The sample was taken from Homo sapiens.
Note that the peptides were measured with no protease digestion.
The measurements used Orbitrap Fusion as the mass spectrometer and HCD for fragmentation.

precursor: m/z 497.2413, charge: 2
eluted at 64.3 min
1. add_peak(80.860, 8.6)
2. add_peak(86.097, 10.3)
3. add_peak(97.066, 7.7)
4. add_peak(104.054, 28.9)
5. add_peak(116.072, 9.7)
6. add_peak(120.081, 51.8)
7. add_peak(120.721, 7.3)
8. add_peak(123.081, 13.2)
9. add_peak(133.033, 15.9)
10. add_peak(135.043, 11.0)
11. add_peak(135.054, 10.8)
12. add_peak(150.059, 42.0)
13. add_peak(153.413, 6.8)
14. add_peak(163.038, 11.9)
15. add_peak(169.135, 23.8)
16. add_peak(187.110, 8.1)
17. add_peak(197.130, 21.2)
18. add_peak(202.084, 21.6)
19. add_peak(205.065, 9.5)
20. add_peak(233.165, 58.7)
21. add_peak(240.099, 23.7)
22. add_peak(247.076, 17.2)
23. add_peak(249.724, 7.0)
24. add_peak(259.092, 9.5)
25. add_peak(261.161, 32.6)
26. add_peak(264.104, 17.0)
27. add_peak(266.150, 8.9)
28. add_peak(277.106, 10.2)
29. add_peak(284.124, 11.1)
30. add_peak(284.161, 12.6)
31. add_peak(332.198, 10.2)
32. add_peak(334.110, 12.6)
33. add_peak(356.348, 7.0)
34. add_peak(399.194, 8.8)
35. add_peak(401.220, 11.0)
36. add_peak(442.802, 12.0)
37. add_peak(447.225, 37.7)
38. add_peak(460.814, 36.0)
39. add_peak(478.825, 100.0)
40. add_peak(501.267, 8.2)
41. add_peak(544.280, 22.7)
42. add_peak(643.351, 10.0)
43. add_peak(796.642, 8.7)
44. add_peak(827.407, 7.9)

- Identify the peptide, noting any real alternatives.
  #1 FLADPVSNM: 99%

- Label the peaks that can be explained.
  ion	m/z
y1	150.06
y2	264.10
b2	261.16
b3	332.20
b4	447.23
b5	544.28
b6	643.35
y2-NH3	247.08
y3-NH3	334.11
b8-NH3	827.41
a2	233.17
internal PV-CO	169.14
internal VS	187.11
internal PV	197.13
internal SN	202.08
internal PVS-H2O	266.15
internal ADP	284.12
internal PVS	284.16
immonium L/I	86.10
immonium M	104.05
immonium F	120.08

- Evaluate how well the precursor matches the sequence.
  m/z (calc) = 497.2391; error = +4.4 ppm.